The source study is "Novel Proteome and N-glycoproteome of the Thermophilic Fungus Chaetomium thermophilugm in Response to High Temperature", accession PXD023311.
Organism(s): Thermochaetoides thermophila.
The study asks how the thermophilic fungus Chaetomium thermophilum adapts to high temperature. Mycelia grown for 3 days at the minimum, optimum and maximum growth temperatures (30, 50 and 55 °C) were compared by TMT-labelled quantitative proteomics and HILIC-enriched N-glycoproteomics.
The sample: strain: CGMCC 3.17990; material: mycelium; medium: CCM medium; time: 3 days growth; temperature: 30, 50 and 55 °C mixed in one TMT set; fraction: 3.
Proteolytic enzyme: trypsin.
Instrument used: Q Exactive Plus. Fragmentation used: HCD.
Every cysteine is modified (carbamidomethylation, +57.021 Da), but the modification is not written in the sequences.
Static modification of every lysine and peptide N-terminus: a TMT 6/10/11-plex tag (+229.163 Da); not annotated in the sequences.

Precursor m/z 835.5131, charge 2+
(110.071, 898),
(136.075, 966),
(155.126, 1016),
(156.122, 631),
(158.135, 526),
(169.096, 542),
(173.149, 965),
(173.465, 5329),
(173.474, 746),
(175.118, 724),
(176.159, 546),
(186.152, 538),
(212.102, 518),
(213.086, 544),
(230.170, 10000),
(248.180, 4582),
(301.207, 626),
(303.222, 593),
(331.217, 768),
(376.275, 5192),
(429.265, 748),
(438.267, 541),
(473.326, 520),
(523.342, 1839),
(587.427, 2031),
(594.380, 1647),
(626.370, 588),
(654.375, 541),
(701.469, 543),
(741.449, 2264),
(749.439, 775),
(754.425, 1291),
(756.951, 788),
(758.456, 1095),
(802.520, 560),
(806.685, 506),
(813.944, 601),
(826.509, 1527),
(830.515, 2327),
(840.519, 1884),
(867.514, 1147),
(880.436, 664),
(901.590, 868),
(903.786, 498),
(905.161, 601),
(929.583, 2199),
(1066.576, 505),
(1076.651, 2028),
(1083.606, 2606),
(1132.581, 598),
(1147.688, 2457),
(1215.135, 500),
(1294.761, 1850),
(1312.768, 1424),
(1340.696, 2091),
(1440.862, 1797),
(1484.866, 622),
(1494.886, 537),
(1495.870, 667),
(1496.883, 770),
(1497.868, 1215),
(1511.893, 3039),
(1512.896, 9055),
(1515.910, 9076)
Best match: KNEVFAFK (0.99)
PTMs: only the fixed ones; Chemical formula: C71[13C]12H131N14[15N]3O18; Calculated monoisotopic mass: 1669.0172 Da; Share of listed intensity explained: 40%; From protein: glutamine--fructose-6-phosphate transaminase (isomerizing) (CTHT_0003740, G0RZP9); Position in protein: 96-103; Protein's organism: Chaetomium thermophilum; Order taken from the database: none
Explained peaks:
230.17	intact tag
376.28	y1
523.34	y2
587.43	b1
594.38	y3
701.47	b2
741.45	y4
802.52	a3
826.51	parent-H2O(2+)
830.52	b3
840.52	y5
901.59	a4
929.58	b4
1066.58	y7-NH3
1076.65	b5
1083.61	y7
1147.69	b6
1294.76	b7